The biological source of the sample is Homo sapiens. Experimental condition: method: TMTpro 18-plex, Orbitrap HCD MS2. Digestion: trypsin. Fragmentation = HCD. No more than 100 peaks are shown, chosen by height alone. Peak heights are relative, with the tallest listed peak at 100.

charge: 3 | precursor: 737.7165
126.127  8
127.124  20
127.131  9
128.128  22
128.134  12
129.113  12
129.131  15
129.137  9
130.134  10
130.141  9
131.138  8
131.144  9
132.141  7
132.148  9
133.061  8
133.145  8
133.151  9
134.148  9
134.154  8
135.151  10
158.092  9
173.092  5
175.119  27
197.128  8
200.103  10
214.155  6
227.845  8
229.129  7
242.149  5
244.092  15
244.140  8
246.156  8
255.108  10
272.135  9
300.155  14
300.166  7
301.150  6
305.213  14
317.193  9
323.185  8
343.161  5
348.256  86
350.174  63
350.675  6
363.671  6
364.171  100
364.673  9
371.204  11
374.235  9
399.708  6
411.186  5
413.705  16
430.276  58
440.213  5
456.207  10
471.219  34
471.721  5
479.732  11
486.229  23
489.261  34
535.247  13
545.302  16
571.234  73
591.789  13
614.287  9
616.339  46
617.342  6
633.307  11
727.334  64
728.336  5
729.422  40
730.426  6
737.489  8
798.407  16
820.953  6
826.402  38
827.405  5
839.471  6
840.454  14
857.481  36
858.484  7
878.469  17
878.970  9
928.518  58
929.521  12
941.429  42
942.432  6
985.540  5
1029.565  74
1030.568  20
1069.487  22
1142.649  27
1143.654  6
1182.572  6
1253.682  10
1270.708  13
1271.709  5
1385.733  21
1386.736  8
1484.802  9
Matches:
- [TMTpro]-C[Trioxidation]DRVDQLTAQLADLAAR: 0.90
PTMs: a TMTpro tag on the N-terminus and trioxidation on C1
Calculated mass: 2210.1286 Da
Backbone bonds with an ion: 16 of 16
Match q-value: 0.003
From protein: Vinculin (VCL, P18206)
Order taken from the database: none
Ion assignments: {"126.127": "reporter", "127.124": "reporter", "127.131": "reporter", "128.128": "reporter", "128.134": "reporter", "129.113": "Imm-R", "129.131": "reporter", "129.137": "reporter", "130.134": "reporter", "130.141": "reporter", "131.138": "reporter", "131.144": "reporter", "132.141": "reporter", "132.148": "reporter", "133.145": "reporter", "133.151": "reporter", "134.148": "reporter", "134.154": "reporter", "135.151": "reporter", "158.092": "y1-NH3", "173.092": "internal TA", "175.119": "y1", "200.103": "internal AQ", "214.155": "internal QL-CO", "229.129": "y2-NH3", "242.149": "internal QL", "244.092": "internal DQ", "244.140": "internal DR-CO", "246.156": "y2", "272.135": "internal DR", "300.155": "internal LAD", "300.166": "y3-NH3", "301.150": "internal TAQ", "305.213": "whole tag", "317.193": "y3", "343.161": "internal VDQ", "364.171": "b3++", "364.673": "b3++ isotope", "371.204": "internal DRV", "413.705": "b4++", "430.276": "y4", "456.207": "b1", "471.219": "b5++", "471.721": "b5++ isotope", "486.229": "internal DRVD", "535.247": "b6++", "545.302": "y5", "571.234": "b2", "591.789": "b7++", "616.339": "y6", "617.342": "y6 isotope", "633.307": "b8-H2O++", "727.334": "b3", "728.336": "b3 isotope", "729.422": "y7", "730.426": "y7 isotope", "798.407": "b11++", "820.953": "y15++", "826.402": "b4", "827.405": "b4 isotope", "839.471": "y8-H2O", "840.454": "y8-NH3", "857.481": "y8", "858.484": "y8 isotope", "878.469": "y16++", "878.970": "y16++ isotope", "928.518": "y9", "929.521": "y9 isotope", "941.429": "b5", "942.432": "b5 isotope", "1029.565": "y10", "1030.568": "y10 isotope", "1069.487": "b6", "1142.649": "y11", "1143.654": "y11 isotope", "1182.572": "b7", "1253.682": "y12-NH3", "1270.708": "y12", "1271.709": "y12 isotope", "1385.733": "y13", "1386.736": "y13 isotope", "1484.802": "y14"}